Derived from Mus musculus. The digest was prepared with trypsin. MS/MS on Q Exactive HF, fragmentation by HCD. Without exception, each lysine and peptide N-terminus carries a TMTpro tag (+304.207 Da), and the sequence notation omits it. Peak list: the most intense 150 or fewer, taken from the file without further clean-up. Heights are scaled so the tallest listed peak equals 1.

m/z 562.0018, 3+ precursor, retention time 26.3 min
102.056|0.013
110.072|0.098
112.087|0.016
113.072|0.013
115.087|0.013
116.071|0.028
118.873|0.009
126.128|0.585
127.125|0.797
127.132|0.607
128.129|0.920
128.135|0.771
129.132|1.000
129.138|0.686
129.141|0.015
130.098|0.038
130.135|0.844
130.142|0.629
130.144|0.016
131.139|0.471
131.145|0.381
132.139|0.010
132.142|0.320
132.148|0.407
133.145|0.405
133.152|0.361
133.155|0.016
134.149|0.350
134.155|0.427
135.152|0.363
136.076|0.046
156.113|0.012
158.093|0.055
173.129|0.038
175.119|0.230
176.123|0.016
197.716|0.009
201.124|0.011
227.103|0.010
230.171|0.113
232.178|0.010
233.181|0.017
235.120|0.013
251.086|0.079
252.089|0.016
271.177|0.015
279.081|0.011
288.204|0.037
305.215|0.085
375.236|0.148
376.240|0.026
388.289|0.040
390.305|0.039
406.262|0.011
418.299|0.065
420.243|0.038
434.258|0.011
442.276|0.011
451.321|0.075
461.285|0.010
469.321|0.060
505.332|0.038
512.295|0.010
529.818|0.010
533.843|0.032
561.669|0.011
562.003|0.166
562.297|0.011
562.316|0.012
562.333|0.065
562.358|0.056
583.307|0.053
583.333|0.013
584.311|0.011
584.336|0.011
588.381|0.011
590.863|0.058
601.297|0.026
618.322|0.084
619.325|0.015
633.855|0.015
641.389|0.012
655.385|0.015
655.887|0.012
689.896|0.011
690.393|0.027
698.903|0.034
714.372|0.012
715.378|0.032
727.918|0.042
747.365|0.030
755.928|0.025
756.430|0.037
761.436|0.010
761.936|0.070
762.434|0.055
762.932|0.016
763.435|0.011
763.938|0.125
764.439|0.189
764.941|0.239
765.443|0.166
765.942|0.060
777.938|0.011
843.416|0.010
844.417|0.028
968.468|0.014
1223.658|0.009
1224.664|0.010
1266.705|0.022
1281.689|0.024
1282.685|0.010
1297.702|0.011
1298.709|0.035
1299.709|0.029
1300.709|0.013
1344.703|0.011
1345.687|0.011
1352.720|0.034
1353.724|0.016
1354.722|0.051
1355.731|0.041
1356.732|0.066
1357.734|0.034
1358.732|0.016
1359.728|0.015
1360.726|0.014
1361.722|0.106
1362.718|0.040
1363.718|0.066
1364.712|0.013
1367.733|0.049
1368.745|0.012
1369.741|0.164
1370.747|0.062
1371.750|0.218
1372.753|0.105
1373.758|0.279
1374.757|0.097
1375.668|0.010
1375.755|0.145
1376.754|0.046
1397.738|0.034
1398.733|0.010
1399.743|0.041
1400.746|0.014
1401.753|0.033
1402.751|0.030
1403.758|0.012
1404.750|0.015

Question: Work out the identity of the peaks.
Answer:
y1	175.119
y2	288.204
y3	375.236
y5	618.322
y6	747.365
y8	1266.705
y8++	633.855
b1	418.299
b2	505.332
b3++	469.321
b4++	533.843
b5++	590.863
b6++	655.385
b7++	698.903
y1-NH3	158.093
y2-NH3	271.177
y5-NH3	601.297
b7-H2O++	689.896
b7-NH3++	690.393
a1	390.305
precursor+++	562.003
imm. E	102.056
imm. R-NH3	112.087
cleaved tag	305.215
reporter	126.128
reporter	127.125
reporter	127.132
reporter	128.129
reporter	128.135
reporter	129.132
reporter	129.138
reporter	129.141
reporter	130.135
reporter	130.142
reporter	130.144
reporter	131.139
reporter	131.145
reporter	132.139
reporter	132.142
reporter	132.148
reporter	133.145
reporter	133.152
reporter	133.155
reporter	134.149
reporter	134.155
reporter	135.152
y1 isotope	176.123
y3 isotope	376.240
precursor+++ isotope	562.333
y5 isotope	619.325
b6++ isotope	655.887

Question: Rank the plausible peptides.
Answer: LSKENESLR
Estimated probability: 0.99

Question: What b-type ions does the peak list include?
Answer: b1, b2, b3, b4, b5, b6 and b7.